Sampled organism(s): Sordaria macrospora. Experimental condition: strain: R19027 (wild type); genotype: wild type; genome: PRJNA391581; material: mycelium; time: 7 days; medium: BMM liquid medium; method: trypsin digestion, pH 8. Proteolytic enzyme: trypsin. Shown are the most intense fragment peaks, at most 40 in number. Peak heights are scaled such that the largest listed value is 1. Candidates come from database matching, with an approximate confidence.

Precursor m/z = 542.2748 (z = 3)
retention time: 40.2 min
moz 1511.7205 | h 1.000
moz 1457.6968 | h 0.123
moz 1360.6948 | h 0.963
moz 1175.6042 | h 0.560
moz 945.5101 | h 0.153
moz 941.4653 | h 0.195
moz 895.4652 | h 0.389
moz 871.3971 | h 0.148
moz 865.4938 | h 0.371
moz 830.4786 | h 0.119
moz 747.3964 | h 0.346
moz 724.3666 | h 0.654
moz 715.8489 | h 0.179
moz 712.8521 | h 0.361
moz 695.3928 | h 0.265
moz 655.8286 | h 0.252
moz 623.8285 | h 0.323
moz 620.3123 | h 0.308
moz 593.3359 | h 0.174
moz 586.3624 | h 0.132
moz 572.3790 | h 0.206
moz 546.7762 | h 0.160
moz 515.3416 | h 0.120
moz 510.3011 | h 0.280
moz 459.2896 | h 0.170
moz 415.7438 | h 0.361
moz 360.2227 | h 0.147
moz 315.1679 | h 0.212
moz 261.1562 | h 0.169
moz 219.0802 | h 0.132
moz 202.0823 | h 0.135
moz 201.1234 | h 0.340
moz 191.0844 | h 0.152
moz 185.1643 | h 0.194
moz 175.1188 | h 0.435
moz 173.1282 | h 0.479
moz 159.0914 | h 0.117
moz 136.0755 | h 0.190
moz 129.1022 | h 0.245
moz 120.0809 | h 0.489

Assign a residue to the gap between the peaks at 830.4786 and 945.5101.
That is a gap of 115.0315, so it matches aspartate (D) (residue mass 115.0269).

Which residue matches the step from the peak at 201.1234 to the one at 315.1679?
Gap of 114.0445 observed, consistent with residue mass 114.0429 for asparagine (N).

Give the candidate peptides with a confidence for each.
{"LSNAFM(ox)DSVEAIRR": 0.99}

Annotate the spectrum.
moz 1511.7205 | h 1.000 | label y13
moz 1457.6968 | h 0.123 | label ?
moz 1360.6948 | h 0.963 | label y12-64
moz 1175.6042 | h 0.560 | label ?
moz 945.5101 | h 0.153 | label y8
moz 941.4653 | h 0.195 | label ?
moz 895.4652 | h 0.389 | label ?
moz 871.3971 | h 0.148 | label ?
moz 865.4938 | h 0.371 | label ?
moz 830.4786 | h 0.119 | label y7
moz 747.3964 | h 0.346 | label ?
moz 724.3666 | h 0.654 | label ?
moz 715.8489 | h 0.179 | label ?
moz 712.8521 | h 0.361 | label y12^2+
moz 695.3928 | h 0.265 | label ?
moz 655.8286 | h 0.252 | label y11^2+
moz 623.8285 | h 0.323 | label y11-64^2+
moz 620.3123 | h 0.308 | label y10^2+
moz 593.3359 | h 0.174 | label ?
moz 586.3624 | h 0.132 | label ?
moz 572.3790 | h 0.206 | label ?
moz 546.7762 | h 0.160 | label y9^2+
moz 515.3416 | h 0.120 | label y4
moz 510.3011 | h 0.280 | label ?
moz 459.2896 | h 0.170 | label ?
moz 415.7438 | h 0.361 | label y7^2+
moz 360.2227 | h 0.147 | label ?
moz 315.1679 | h 0.212 | label b3
moz 261.1562 | h 0.169 | label ?
moz 219.0802 | h 0.132 | label ?
moz 202.0823 | h 0.135 | label internal SN
moz 201.1234 | h 0.340 | label b2
moz 191.0844 | h 0.152 | label ?
moz 185.1643 | h 0.194 | label ?
moz 175.1188 | h 0.435 | label y1
moz 173.1282 | h 0.479 | label a2
moz 159.0914 | h 0.117 | label ?
moz 136.0755 | h 0.190 | label ?
moz 129.1022 | h 0.245 | label ?
moz 120.0809 | h 0.489 | label immonium F

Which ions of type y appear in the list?
y1, y4, y7, y8, y9, y10, y11, y12 and y13.